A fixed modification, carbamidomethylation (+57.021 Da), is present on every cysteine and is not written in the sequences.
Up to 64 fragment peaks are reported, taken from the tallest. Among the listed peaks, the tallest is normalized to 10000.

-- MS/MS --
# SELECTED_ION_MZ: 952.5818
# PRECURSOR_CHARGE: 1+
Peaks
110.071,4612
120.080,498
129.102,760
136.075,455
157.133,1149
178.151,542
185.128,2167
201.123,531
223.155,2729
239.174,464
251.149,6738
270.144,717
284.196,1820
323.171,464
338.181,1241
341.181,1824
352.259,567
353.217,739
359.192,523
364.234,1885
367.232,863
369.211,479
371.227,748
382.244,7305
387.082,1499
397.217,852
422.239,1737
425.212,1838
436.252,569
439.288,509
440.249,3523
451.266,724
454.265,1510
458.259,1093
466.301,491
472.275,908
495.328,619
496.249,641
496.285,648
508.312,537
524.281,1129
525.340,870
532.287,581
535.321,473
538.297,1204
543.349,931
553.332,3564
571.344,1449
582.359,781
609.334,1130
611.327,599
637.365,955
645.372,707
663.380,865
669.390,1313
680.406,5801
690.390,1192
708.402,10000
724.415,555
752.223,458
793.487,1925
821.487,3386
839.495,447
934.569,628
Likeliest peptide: ALVSSLHLL, 99%
Mods: none; Formula: C44H77N11O12; Theoretical neutral mass: 951.5753 Da; Matched intensity: 72%; Bonds covered: 7 of 8; From protein: Coatomer subunit gamma-1 (COPG1, Q9Y678); Order not fixed by the main ion series: A1-L2
What each peak is: 382.244 y3, 495.328 y4, 582.359 y5, 669.390 y6, 185.128 b2, 284.196 b3, 371.227 b4, 458.259 b5, 571.344 b6, 708.402 b7, 821.487 b8, 364.234 y3-18, 353.217 b4-18, 440.249 b5-18, 553.332 b6-18, 690.390 b7-18, 157.133 a2, 543.349 a6, 680.406 a7, 793.487 a8, 934.569 p-18, 201.123 internal SL, 223.155 internal LH-28, 251.149 internal LH, 338.181 internal SLH, 425.212 internal SSLH, 451.266 internal SLHL, 110.071 Imm-H

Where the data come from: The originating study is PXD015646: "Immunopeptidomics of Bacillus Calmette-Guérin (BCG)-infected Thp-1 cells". Conditions of this sample: organism: Homo sapiens infected with Mycobacterium bovis BCG; strain: THP-1; material: macrophage-like cells (PMA-differentiated); treatment: infection with BCG-GFP; extract: HLA class I-bound peptides (W6/32 immunoprecipitation); fraction: pooled odd HPLC fractions. The peptides went into the measurement without being digested by a protease. Source instrument: Orbitrap Fusion Lumos.